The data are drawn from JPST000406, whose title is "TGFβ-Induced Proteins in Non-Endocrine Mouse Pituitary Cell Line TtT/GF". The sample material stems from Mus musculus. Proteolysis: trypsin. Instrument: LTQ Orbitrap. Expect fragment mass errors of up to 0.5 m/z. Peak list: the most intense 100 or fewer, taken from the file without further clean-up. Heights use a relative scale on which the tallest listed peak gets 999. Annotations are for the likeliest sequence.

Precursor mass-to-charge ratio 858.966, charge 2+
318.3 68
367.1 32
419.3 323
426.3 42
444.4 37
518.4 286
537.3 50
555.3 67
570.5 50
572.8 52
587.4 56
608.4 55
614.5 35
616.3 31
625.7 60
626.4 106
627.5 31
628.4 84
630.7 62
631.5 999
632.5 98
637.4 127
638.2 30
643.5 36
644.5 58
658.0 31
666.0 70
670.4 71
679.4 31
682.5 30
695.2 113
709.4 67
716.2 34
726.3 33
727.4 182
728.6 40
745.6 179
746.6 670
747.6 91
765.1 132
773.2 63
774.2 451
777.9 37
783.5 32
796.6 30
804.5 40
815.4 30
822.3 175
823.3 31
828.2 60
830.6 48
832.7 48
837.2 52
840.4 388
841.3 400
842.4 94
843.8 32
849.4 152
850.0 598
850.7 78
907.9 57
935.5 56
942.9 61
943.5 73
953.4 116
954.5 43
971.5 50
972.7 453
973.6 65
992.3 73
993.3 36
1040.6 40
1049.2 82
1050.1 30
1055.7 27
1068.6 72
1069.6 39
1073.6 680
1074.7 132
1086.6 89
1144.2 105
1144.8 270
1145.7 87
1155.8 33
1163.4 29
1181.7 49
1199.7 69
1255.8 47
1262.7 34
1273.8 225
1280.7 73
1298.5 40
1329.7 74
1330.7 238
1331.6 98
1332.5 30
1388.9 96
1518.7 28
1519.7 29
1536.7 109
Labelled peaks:
m/z 318.3: y2
m/z 419.3: y3
m/z 518.4: y4
m/z 631.5: y5
m/z 746.6: y6
m/z 972.7: y8
m/z 1073.6: y9
m/z 1144.8: y10
m/z 1273.8: y11
m/z 637.4: y11²⁺
m/z 1388.9: y12
m/z 695.2: y12²⁺
m/z 774.2: y14²⁺
m/z 444.4: b5
m/z 644.5: b7
m/z 971.5: b10
m/z 1086.6: b11
m/z 1199.7: b12
m/z 1536.7: b15
m/z 614.5: y5-NH3
m/z 1055.7: y9-H2O
m/z 1255.8: y11-H2O
m/z 628.4: y11-H2O²⁺
m/z 765.1: y14-H2O²⁺
m/z 426.3: b5-H2O
m/z 555.3: b6-H2O
m/z 626.4: b7-H2O
m/z 727.4: b8-H2O
m/z 840.4: b9-H2O
m/z 1068.6: b11-H2O
m/z 1181.7: b12-H2O
m/z 1280.7: b13-H2O
m/z 616.3: a7
m/z 745.6: b8 or y13²⁺
m/z 850.0: precursor-H2O²⁺
m/z 627.5: b7-H2O 13C
m/z 632.5: y5 13C
m/z 747.6: y6 13C
m/z 973.6: y8 13C
m/z 1069.6: b11-H2O 13C
m/z 1074.7: y9 13C
m/z 1145.7: y10 13C
Best hit: GIGTDEATIIDIVTHR(+6) (99%)
Explained intensity: 68%; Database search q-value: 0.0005; Measured neutral mass: 1715.917 Da; Residues whose order the peaks leave open: G1-I2, G3-T4